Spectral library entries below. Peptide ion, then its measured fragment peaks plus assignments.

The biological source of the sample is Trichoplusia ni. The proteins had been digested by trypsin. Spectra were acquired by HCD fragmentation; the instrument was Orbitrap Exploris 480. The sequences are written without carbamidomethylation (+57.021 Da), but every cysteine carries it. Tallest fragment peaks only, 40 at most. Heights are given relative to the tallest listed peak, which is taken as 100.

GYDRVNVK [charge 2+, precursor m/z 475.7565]
-----
129.103  76 (y1-H2O+)
130.087  54 (y1-NH3+)
136.077  20 (imm. Y)
147.114  66 (y1+)
169.136  6
193.098  41 (a2+)
221.094  6 (b2+)
226.121  7
246.184  8 (y2+)
261.157  7
308.203  8 (y5++)
330.661  8
353.706  8
390.202  6
396.169  6
414.180  7
418.245  15
426.759  100
461.238  6
485.250  8 (DRVN internal)
492.227  10 (b4+)
558.292  10
591.292  13 (b5+)
592.361  6
677.339  14 (a6+)
691.430  9
705.337  69 (b6+)
706.406  7
707.389  8
713.398  10 (y6-NH3+)
724.418  8
730.423  14 (y6+)
755.455  19
776.409  57 (a7+)
804.406  19 (b7+)
805.479  8
821.435  9
822.421  8
835.486  9
852.510  44
-----
Est. probability: 0.98

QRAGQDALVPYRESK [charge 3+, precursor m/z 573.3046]
-----
129.103  2 (y1-H2O+)
130.087  2 (y1-NH3+)
147.114  2 (y1+)
185.167  2
234.147  3 (y2+)
319.656  5 (b6-H2O++)
320.147  2 (b6-NH3++)
328.661  11 (b6++)
350.183  5
355.175  3 (b7-H2O++)
355.666  4 (b7-NH3++)
364.180  12 (b7++)
381.203  2 (y6-H2O++)
390.208  22 (y6++)
406.724  3
417.228  2 (PYR internal)
420.722  2 (b8++)
439.742  3 (y7++)
546.269  3 (PYRE internal)
633.302  2 (PYRES internal)
639.288  2 (b6-NH3+)
651.314  13
656.316  20 (b6+)
682.357  5 (y5+)
709.342  2 (b7-H2O+)
710.329  2 (b7-NH3+)
727.353  42 (b7+)
728.889  2
750.387  2
761.397  3 (y6-H2O+)
762.387  6 (y6-NH3+)
779.410  100 (y6+)
795.416  2
812.444  14 (a8+)
823.412  3 (b8-NH3+)
840.438  41 (b8+)
878.480  14 (y7+)
911.513  7 (a9+)
939.508  5 (b9+)
991.562  5 (y8+)
-----
Est. probability: 0.99

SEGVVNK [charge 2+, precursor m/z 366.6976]
-----
126.056  31
129.103  36 (y1-H2O+)
130.087  9 (y1-NH3+)
132.816  5
144.067  7
147.114  11 (y1+)
154.051  26
157.099  10 (GV internal)
171.078  29
173.969  4
189.088  100 (a2+)
199.072  4 (b2-H2O+)
199.968  4
214.120  7 (VN internal)
217.084  37 (b2+)
223.360  4
226.120  17
239.573  4
240.136  5
241.067  4
243.147  7 (y2-H2O+)
244.131  11 (y2-NH3+)
251.182  4
256.168  5 (GVV internal)
261.158  54 (y2+)
274.105  7 (b3+)
360.227  29 (y3+)
459.295  9 (y4+)
480.256  6
499.292  4 (y5-NH3+)
516.318  56 (y5+)
645.359  4 (y6+)
751.676  4
-----
Est. probability: 0.99